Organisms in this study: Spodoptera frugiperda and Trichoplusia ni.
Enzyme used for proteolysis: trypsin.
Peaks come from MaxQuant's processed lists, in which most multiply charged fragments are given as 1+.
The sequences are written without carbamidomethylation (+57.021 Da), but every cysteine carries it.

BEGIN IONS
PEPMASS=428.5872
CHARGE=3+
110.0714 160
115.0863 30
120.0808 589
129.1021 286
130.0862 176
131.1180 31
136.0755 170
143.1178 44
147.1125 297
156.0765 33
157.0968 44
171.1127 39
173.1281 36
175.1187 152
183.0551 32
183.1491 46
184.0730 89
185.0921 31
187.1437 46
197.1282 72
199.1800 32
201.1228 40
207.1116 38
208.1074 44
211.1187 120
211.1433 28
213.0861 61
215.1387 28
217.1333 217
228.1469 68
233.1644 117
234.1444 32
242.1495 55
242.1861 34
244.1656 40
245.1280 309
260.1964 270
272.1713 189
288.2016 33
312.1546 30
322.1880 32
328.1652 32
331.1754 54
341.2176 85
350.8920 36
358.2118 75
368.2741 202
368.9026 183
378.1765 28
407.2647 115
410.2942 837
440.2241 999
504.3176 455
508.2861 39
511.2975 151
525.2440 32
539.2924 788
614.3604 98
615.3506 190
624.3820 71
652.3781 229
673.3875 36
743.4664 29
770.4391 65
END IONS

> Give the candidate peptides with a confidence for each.
1) ARPDVLQPFLK, probability 0.99

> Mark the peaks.
440.2241 b4 | 539.2924 b5 | 120.0808 immonium F | 504.3176 y4 | 245.1280 internal-PF | 147.1125 y1 | 129.1021 y1-H2O | 260.1964 y2 | 652.3781 b6 | 217.1333 internal-PF-CO | 615.3506 y5-NH3 | 130.0862 y1-NH3 | 511.2975 a5 | 211.1187 b2-NH3 | 407.2647 y3 | 341.2176 internal-VLQ | 358.2118 internal-PFL | 624.3820 a6 | 228.1469 b2 | 213.0861 internal-PD | 242.1495 internal-LQ | 242.1861 y2-H2O | 185.0921 internal-PD-CO | 312.1546 internal-PDV

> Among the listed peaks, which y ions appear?
y1, y2, y3 and y4.